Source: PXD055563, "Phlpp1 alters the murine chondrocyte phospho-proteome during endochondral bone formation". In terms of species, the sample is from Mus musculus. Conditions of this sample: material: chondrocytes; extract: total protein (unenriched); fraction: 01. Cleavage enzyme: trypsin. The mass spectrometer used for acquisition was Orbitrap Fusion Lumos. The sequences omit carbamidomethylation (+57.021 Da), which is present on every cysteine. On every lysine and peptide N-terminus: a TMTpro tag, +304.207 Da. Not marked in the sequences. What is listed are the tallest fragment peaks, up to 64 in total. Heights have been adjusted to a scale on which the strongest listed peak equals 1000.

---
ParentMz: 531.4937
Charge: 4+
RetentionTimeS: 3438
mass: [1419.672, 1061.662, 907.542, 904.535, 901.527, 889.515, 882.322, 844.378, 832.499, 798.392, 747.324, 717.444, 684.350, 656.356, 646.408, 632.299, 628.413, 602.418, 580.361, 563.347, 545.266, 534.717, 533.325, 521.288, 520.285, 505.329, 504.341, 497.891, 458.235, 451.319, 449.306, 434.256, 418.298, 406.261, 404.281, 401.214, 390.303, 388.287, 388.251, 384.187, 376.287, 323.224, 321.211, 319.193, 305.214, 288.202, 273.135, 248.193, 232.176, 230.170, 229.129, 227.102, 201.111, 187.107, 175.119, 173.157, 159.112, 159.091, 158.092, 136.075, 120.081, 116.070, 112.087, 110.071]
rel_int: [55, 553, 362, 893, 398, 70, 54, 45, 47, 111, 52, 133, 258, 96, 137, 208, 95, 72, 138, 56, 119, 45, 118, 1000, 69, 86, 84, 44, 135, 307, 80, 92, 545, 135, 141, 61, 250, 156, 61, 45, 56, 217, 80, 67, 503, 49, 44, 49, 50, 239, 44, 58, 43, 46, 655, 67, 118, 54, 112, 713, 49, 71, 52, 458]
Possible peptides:
1) TDYNASVSVPDSSGPER, carrying a calcium ion in place of two protons (+37.947 Da) at an undetermined site (confidence 0.90)
From protein: Heterogeneous nuclear ribonucleoprotein K (Hnrnpk, P61979) | Measured neutral mass: 2121.946 Da
Explained peaks: imm(R-NH3) (112.09), imm(Y) (136.08), y1-NH3 (158.09), y1 (175.12), y3++ (201.11), y5++ (273.14), cleaved tag (305.21), y3-NH3 (384.19), y3 (401.21), b1 (406.26), y4 (458.24), b2 (521.29), y10++ (534.72), y5 (545.27), y6 (632.30), a3 (656.36), b3 (684.35), b4 (798.39), y8 (882.32)